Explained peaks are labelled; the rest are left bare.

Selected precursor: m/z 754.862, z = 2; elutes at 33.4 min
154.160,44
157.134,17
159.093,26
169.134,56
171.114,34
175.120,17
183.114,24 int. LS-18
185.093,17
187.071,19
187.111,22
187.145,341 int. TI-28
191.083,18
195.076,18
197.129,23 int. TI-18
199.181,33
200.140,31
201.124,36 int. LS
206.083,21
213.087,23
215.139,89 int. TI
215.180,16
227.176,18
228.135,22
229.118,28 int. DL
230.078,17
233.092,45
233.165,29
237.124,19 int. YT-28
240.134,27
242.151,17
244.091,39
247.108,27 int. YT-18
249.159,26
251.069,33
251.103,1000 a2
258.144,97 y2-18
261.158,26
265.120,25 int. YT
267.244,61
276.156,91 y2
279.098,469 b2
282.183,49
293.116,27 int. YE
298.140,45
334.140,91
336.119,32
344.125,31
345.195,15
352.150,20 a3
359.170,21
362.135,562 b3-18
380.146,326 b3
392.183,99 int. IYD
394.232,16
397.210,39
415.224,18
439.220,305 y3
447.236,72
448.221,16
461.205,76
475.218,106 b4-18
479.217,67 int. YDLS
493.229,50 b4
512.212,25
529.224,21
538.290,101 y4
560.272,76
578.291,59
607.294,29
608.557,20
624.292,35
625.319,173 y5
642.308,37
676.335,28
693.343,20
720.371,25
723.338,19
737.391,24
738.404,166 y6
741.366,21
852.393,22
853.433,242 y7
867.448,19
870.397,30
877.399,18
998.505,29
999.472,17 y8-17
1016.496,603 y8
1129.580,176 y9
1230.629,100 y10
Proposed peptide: DYTIYDLSVYEK
ID confidence: 0.99
Calculated mass: 1507.7082 Da | Share of listed intensity explained: 75% | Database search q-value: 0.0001 | Residues whose order the peaks leave open: D1-Y2, E11-K12

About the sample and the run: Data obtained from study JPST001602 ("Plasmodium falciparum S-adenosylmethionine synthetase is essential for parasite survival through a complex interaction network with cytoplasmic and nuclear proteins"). Experimental condition: organism: Plasmodium falciparum; strain: NF54; extract: streptavidin pull-down of biotinylated proteins; method: nanoLC-MS/MS Orbitrap Exploris 480 DDA positive mode. Digested with trypsin. Fragmentation used: HCD.